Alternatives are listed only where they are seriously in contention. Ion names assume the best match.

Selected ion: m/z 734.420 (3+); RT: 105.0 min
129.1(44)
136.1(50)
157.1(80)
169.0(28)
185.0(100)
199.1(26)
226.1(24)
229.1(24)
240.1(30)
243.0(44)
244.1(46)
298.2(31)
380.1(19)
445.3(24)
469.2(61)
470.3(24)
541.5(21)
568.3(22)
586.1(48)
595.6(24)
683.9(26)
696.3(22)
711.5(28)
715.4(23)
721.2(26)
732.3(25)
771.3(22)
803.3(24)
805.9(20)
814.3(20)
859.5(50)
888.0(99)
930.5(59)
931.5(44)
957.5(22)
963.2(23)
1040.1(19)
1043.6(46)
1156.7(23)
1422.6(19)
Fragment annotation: y2 244.1 | y4 469.2 | y5 568.3 | y6 696.3 | y7 859.5 | y8 930.5 | y9 1043.6 | y10 1156.7 | y12 1422.6 | y16^2 888.0 | b2 185.0 | b3 298.2 | y1-18 129.1 | y2-18 226.1 | a2 157.1 | imm(Y) 136.1 | y4 isotope 470.3 | y8 isotope 931.5
Putative IDs: {"ALIEPAALCYLLAYQVPKPK": 0.99}
Theoretical neutral mass: 2200.2330 Da
Backbone bonds with an ion: 12 of 19
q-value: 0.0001
Observed mass: 2200.238 Da
Order not shown by the fragments: A1-L2, P5-L8, C9-Y10, P17-K18, P19-K20

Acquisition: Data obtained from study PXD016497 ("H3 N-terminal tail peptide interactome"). The sample material stems from Xenopus laevis. Recorded for this sample: material: egg extract; extract: biotinylated H3.3 N-terminal tail peptide pull-down, streptavidin beads. The sample was digested using trypsin. Instrument = Orbitrap Fusion; fragmentation = HCD. The fragment scans are low resolution (about ±0.5 m/z).